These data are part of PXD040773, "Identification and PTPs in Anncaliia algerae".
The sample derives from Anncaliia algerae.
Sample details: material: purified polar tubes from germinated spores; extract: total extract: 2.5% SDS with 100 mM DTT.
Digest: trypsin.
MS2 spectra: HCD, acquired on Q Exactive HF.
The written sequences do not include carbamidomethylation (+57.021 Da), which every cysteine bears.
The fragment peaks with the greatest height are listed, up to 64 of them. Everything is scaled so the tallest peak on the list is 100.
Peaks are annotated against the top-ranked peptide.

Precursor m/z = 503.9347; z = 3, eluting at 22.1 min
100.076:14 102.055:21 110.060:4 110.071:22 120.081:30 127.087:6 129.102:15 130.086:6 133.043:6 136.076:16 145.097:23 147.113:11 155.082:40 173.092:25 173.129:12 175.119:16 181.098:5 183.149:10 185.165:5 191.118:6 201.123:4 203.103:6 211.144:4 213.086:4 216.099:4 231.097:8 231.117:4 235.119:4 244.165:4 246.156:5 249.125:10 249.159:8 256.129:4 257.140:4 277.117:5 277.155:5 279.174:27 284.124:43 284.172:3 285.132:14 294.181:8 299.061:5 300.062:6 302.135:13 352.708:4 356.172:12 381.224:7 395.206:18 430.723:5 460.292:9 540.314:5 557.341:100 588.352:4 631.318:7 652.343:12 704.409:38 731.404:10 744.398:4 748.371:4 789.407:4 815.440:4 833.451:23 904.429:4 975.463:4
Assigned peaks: {"y1": 147.113, "y2": 284.172, "y3": 381.224, "y3++": 191.118, "y5": 631.318, "y6": 744.398, "y7": 904.429, "y8": 975.463, "y1-H2O": 129.102, "y1-NH3": 130.086, "b6-H2O": 588.352, "b7-H2O": 748.371, "H immonium": 110.071, "C(cam) immonium": 133.043, "Y immonium": 136.076}
Best candidate: QPVPIACLYSPHK - fairly confident
Chemical formula: C69H108N18O18S | Mass error: +0.9 ppm | Explained intensity: 15% | Bonds covered: 7 of 12 | Organism: Anncaliia algerae
Looks chimeric with: ATEFPTLAR (2+, m/z 503.27): b2 173.092, y1 175.119, y2 246.156, b3 302.135, y5 557.341, y6 704.409, y7 833.451